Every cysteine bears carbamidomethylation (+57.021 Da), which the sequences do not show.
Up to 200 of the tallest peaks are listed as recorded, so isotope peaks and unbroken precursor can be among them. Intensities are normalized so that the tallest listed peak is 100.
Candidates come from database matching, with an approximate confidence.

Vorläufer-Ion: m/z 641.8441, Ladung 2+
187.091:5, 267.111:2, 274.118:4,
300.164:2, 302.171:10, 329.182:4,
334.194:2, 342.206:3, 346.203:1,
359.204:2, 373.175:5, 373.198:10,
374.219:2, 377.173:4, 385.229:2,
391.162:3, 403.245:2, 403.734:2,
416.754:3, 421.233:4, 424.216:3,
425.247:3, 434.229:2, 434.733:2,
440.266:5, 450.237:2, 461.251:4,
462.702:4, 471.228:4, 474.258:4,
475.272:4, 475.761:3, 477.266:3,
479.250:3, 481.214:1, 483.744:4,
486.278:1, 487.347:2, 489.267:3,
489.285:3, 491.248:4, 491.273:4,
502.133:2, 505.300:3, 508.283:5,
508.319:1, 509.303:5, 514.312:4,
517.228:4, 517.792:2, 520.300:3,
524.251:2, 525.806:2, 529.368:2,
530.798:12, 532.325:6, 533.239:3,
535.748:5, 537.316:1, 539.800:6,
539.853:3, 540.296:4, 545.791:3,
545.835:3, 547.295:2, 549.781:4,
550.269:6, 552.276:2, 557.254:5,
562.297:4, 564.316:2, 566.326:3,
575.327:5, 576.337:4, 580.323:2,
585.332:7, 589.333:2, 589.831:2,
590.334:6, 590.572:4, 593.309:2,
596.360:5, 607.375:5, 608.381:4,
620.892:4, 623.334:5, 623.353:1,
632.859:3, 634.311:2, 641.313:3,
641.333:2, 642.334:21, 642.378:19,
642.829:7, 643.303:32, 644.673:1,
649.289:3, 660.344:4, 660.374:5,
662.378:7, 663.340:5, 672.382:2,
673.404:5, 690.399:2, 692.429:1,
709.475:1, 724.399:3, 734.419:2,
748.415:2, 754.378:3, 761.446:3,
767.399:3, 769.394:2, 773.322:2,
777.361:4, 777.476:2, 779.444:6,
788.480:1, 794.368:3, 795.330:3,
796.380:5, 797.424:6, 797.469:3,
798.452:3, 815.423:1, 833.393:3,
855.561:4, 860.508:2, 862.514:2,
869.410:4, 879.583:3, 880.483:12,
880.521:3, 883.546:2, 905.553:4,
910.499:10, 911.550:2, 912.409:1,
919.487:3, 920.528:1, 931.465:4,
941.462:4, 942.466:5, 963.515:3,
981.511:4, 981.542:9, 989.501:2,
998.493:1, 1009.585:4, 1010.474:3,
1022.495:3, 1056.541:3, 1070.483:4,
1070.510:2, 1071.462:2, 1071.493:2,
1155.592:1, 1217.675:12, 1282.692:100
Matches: {"LCVLHEKTPVS": 0.80}
Neutral mass: 1281.674 Da
Labelled peaks: b(2) = 274.118; y(3) = 302.171; b(3) = 373.198; b(4) = 486.278; b(8)++ = 491.273; b(9)++ = 539.800; b(10)-H2O++ = 580.323; b(10)++ = 589.333; b(10)++ isotope = 589.831; b(5) = 623.334; y(6) = 660.344; y(7) = 797.424; b(7) = 880.483; y(8) = 910.499; b(8)-H2O = 963.515; b(8) = 981.511; y(9) = 1009.585; precursor = 1282.692

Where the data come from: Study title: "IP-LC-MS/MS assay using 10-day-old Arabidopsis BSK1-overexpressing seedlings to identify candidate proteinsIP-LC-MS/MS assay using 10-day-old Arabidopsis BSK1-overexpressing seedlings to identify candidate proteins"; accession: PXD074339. Source organism: Arabidopsis thaliana. Recorded for this sample: material: seedlings; time: 10 days; extract: anti-GFP immunoprecipitation. Digest: trypsin. Setup: timsTOF Pro, CID.